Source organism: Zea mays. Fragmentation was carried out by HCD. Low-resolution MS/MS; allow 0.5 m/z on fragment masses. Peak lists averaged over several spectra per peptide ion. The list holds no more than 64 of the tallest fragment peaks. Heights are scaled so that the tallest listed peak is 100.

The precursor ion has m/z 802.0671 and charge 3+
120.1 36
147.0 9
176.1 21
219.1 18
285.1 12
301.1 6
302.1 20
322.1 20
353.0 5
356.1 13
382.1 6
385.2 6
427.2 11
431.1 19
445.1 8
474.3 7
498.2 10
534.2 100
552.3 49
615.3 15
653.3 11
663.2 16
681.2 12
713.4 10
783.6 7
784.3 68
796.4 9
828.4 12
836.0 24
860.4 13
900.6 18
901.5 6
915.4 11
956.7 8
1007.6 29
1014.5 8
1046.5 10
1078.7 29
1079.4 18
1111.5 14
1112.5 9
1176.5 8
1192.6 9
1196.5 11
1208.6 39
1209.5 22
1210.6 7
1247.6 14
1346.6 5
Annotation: 828.4 [y6], 915.4 [y7], 1014.5 [y8], 1111.5 [y9], 1208.6 [y10], 836.0 [y14^2+], 900.6 [y15^2+], 956.7 [y16^2+], 1007.6 [y17^2+], 1078.7 [y19^2+], 1196.5 [b11], 474.3 [b5-H2O], 302.1 [b3-H2O or y4^2+], 713.4 [y5-H2O or y19-H2O^3+], 120.1 [F immonium], 1112.5 [y9 M+1], 1209.5 [y10 M+1]
Candidate sequences:
1. FTAATLEHGMHPPVSPKPEW(ox)R	99%
Monoisotopic mass: 2403.1794 Da
Backbone bonds with an ion: 10 of 20
Protein match: Phosphoenolpyruvate carboxylase 1 (PEP1, P04711)
Stretches of unproven order: F1-T2, H8-H11, P16-R21